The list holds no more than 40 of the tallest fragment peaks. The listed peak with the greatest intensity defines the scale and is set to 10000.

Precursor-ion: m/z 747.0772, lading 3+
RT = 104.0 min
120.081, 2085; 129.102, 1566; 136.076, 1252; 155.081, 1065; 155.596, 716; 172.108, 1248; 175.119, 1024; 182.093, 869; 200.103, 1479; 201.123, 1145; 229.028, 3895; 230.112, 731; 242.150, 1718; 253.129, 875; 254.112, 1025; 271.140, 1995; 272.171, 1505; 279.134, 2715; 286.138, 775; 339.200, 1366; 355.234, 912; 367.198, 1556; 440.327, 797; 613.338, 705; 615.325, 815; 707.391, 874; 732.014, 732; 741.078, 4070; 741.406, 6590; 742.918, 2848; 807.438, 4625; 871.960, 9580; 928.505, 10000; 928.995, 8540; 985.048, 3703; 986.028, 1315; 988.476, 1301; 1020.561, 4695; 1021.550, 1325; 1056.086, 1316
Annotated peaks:
* 928.505 = y_17++
* 871.960 = y_16++
* 741.406 = prec-NH3+++
* 1020.561 = y_19++
* 807.438 = y_15++
* 741.078 = prec-H2O+++
* 985.048 = y_18++
* 742.918 = y_14++
* 120.081 = Imm-F
* 271.140 = b_3
* 367.198 = b_4-NH3
* 200.103 = b_2
* 1056.086 = y_20++
* 172.108 = a_2
* 254.112 = b_3-NH3
* 175.119 = y_1
* 253.129 = b_3-H2O
* 707.391 = y_13++
* 182.093 = b_2-H2O
* 613.338 = y_6
Putative peptide: QAALLEEAALLAERFPAQAAR
Est. probability: 0.99
Modifications: none; Molecular formula: C99H163N29O30; Calculated monoisotopic mass: 2238.2121 Da; Precursor error: -1.0 ppm; Intensity explained: 64%; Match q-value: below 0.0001; Measured neutral mass: 2238.210 Da; Order taken from the database: A9-F15, P16-A20

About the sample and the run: Species: Homo sapiens. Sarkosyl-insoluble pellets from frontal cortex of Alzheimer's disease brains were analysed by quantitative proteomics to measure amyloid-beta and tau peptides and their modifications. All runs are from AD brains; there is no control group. Experimental condition: material: frontal cortex; clinical group: Alzheimer's disease. The protease here was trypsin. For these measurements the instrument was Orbitrap Eclipse and fragmentation was done by HCD.